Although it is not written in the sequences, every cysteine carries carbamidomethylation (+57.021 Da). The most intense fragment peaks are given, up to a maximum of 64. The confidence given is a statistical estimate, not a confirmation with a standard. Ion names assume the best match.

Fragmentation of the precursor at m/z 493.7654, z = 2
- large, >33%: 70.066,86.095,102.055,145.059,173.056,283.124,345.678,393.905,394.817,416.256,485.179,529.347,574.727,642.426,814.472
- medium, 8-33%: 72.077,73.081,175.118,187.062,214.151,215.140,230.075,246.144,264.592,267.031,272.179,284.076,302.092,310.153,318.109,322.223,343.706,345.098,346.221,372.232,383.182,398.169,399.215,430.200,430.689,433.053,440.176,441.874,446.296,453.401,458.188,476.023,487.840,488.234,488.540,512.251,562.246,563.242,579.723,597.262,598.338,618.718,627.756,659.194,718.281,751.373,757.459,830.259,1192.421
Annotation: 175.118: y1 +R; 416.256: y3 +QL; 529.347: y4 +L; 642.426: y5 +I; 757.459: y6 +D; 814.472: y7 +G; 173.056: b1 +[Carbamyl]-E; 230.075: b2 +G; 345.098: b3 +D; 458.188: b4 +I; 440.176: b4-H2O; 145.059: a1; 86.095: immonium L/I; 102.055: immonium E
Top candidate: [Carbamyl]-EGDILQLR - 90%
Modifications: carbamylation on the N-terminus; Molecular formula: C41H71N13O15; Bond coverage: 6 of 7; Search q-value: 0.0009; Protein match: Small ribosomal subunit protein eS28 (rps28E, I3R866); Position in protein: 55-62; Protein's organism: Haloferax mediterranei; Observed mass: 985.516 Da; Order taken from the database: Q6-L7

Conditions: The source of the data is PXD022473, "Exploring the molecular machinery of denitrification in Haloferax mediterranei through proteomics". Organism(s): Haloferax mediterranei ATCC 33500. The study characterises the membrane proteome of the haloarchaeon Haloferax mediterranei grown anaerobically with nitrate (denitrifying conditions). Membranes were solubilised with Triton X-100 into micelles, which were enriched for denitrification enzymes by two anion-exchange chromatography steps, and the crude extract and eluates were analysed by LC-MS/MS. Sample conditions: strain: R-4 (ATCC 33500); material: membrane fraction (detergent micelles); genotype: wild type; treatment: anaerobic with 50 mM nitrate (denitrifying); time: 6 days anaerobic incubation; medium: 20% salt water with 0.5% yeast extract; extract: Triton X-100 solubilised membrane proteins; method: reversed-phase peptide LC, positive ESI QTOF, Auto MS/MS. Peptides were produced with trypsin as the protease. Which fragmentation method? CID.